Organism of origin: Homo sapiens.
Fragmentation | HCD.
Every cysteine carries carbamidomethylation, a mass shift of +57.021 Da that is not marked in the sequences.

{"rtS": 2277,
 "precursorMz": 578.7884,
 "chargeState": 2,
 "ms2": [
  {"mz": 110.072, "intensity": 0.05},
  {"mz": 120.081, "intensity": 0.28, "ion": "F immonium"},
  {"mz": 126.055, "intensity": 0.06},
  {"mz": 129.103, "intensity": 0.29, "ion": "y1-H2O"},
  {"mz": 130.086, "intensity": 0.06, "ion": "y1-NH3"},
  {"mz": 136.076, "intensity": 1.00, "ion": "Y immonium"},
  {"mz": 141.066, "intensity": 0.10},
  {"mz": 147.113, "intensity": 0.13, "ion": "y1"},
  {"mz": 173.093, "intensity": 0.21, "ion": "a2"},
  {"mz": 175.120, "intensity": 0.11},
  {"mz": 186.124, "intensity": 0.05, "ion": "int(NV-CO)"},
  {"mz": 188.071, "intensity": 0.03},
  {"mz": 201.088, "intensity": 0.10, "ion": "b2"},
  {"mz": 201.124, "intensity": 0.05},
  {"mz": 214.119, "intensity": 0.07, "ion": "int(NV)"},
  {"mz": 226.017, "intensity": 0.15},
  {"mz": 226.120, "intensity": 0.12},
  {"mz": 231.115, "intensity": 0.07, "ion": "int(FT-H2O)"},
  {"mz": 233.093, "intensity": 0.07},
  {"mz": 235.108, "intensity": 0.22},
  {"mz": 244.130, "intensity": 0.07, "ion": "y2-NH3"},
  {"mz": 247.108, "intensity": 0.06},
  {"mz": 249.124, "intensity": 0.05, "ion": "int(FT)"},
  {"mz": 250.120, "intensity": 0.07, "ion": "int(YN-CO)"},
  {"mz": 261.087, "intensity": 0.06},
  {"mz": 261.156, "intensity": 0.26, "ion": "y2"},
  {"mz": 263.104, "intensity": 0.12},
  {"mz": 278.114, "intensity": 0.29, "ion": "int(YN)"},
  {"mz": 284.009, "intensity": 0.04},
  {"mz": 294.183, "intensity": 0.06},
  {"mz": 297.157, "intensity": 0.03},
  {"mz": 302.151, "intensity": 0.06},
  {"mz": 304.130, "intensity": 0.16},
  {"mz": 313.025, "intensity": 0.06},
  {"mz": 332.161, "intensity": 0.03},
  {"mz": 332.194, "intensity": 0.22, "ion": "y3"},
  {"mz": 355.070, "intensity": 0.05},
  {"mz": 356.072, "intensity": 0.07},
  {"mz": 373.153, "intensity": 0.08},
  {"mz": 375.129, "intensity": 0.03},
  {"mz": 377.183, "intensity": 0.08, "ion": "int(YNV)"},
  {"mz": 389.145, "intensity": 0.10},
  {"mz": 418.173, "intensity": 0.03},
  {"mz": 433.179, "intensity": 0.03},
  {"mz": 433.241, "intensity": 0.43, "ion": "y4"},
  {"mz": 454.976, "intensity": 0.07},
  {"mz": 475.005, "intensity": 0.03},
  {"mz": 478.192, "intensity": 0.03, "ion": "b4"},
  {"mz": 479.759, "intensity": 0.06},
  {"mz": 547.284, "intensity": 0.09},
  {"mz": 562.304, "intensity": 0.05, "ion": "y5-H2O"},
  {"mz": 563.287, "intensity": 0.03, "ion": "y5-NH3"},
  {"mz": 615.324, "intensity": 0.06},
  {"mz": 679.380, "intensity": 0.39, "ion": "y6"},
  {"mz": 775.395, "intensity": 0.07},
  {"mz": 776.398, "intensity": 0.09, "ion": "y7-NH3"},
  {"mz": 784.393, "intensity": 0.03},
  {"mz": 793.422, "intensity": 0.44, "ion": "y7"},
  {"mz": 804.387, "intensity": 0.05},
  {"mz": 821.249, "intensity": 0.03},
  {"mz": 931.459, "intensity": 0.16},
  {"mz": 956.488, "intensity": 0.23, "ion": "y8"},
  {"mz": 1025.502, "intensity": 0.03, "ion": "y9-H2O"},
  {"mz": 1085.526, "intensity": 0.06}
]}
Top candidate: [Acetyl]-ASYNVFTANK
Chance of being right: 99%
Chemical formula: C52H77N13O17; Calculated mass: 1155.5560 Da; Mass error: +5.4 ppm; Intensity explained: 65%; Taxon: Homo sapiens; Order taken from the database: A1-S2, V5-F6